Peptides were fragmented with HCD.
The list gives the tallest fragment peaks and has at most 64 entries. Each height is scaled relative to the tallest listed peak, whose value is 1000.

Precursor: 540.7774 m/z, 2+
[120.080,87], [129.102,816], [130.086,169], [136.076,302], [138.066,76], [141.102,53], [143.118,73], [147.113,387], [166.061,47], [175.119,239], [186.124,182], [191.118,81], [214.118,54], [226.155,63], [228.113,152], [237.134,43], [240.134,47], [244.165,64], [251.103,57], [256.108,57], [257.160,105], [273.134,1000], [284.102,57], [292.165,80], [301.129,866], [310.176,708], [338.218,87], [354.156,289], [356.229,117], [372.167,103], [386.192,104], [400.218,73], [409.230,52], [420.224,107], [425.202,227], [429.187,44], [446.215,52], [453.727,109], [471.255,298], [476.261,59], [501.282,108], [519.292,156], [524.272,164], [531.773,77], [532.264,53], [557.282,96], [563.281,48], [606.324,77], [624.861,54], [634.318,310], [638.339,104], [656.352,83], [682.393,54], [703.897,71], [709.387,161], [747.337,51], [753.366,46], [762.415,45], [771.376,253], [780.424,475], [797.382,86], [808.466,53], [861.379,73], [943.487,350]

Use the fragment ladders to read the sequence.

Neutral precursor mass: 1079.540 Da, from m/z 540.7774 at charge 2+.

y ladder (C-terminus first), start = water + proton (19.018):
y1 147.113: +128.095 = K
y2 310.176: +163.063 = Y
y3 425.202: +115.026 = D
y4 524.272: +99.070 = V
y6 709.387: +185.115 = maybe G + K; order not shown
y7 780.424: +71.037 = A
y8 943.487: +163.063 = Y
Gap between the last y ion and the whole peptide (MH+): 137.06 = H

Reading from the N-terminal end, the b series starts at a proton (1.007):
b2 301.129: +300.122 = maybe H + Y, or N + W; order not shown
b3 372.167: +71.038 = A
b4 429.187: +57.020 = G
b5 557.282: +128.095 = K
b6 656.352: +99.070 = V
b7 771.376: +115.024 = D
Interval from the last b ion to the full peptide (MH+ less H2O): 291.16 = maybe K + Y; order not shown

Match: HYAGKVDYK, calculated mass 1079.540 Da.

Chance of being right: 0.99
Labelled peaks:
147.113 y1
310.176 y2
425.202 y3
524.272 y4
709.387 y6
780.424 y7
943.487 y8
301.129 b2
372.167 b3
429.187 b4
557.282 b5
656.352 b6
771.376 b7
386.192 b7^2
129.102 y1-H2O
130.086 y1-NH3
292.165 y2-H2O
762.415 y7-H2O
354.156 b3-H2O
638.339 b6-H2O
753.366 b7-H2O
273.134 a2
531.773 precursor-H2O^2
532.264 precursor-NH3^2
186.124 internal GK
257.160 internal AGK
356.229 internal AGKV
400.218 internal GKVD
420.224 internal YAGK
136.076 immonium Y